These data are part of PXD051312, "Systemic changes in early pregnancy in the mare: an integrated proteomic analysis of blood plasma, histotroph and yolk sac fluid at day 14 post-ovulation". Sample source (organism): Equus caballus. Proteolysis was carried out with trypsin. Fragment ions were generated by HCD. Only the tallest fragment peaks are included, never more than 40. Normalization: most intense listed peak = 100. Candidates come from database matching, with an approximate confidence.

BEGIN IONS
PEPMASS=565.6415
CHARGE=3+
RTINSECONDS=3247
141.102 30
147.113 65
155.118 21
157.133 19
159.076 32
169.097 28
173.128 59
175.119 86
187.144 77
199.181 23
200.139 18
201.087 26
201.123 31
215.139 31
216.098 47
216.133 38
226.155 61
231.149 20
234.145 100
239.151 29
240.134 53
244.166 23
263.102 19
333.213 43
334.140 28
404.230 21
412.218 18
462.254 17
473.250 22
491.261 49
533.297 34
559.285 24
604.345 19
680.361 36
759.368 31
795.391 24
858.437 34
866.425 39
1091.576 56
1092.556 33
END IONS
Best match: LSQKFPKADFAEVSK - 99%
Mods: none
Formula: C78H123N19O23
Precursor mass error: -0.7 ppm
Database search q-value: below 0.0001
From protein: Albumin (ALB, P35747)
Protein positions: 242-256
Order taken from the database: L1-S2, Q3-F5, P6-K7
Peak assignments:
234.145 y2
147.113 y1
173.128 a2
1091.576 y10
491.261 SQKF internal
333.213 y3
866.425 y8
216.133 y2-H2O
680.361 y6
533.297 y5
201.123 b2
334.140 ADF internal
559.285 PKADF internal
795.391 y7
404.230 QKF internal
604.345 b5
412.218 PKAD internal
462.254 y4